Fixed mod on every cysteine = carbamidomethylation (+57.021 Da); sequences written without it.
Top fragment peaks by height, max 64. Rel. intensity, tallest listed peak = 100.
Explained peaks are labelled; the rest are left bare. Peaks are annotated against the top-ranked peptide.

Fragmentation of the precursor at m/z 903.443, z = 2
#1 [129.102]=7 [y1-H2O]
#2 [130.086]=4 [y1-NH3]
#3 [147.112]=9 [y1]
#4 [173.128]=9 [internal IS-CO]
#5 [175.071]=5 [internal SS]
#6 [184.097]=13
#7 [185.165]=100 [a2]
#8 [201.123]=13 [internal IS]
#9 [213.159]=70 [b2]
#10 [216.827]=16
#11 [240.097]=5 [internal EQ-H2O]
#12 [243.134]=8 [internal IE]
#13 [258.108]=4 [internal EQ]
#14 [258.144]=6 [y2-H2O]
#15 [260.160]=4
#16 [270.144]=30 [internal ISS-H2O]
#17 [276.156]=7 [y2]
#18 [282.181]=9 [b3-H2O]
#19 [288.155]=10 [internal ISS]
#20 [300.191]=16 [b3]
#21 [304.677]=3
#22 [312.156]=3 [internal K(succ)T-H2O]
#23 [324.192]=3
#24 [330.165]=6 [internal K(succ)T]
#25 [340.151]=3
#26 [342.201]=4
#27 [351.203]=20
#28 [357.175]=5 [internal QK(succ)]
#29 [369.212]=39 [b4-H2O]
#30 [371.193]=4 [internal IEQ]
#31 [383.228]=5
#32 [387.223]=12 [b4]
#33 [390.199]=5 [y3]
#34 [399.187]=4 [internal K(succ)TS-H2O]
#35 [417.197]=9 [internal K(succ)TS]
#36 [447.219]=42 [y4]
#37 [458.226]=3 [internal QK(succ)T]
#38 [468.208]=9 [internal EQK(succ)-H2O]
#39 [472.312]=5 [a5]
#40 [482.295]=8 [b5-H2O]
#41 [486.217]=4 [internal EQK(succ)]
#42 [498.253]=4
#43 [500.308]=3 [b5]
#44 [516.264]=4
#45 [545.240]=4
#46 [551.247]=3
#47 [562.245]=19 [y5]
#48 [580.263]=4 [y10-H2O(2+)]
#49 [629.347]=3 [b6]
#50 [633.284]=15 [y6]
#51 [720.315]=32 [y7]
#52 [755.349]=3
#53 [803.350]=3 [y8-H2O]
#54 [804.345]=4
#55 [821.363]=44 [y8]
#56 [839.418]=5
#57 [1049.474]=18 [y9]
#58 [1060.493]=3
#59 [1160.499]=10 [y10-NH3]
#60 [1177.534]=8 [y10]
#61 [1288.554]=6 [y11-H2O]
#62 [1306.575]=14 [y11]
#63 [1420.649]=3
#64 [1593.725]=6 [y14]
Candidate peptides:
  VISSIEQK(succ)TSADGNEK	0.99
PTMs: succinylation on K8
Theoretical neutral mass: 1804.8691 Da
Intensity explained: 86%
Cleavages seen: 14 of 15
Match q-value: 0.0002
From protein: 14-3-3 protein gamma (Ywhag, P61982)
Taxon: Mus musculus
Precursor neutral mass: 1804.871 Da

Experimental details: The biological material was derived from Mus musculus. Experimental condition: strain: C57BL/6; material: brain tissue; treatment: sham (saline injection); time: 3 days after surgery; extract: succinyllysine-enriched peptides. The proteins were cleaved with trypsin. Mass spectrometer: Q Exactive HF. Fragmentation method: HCD.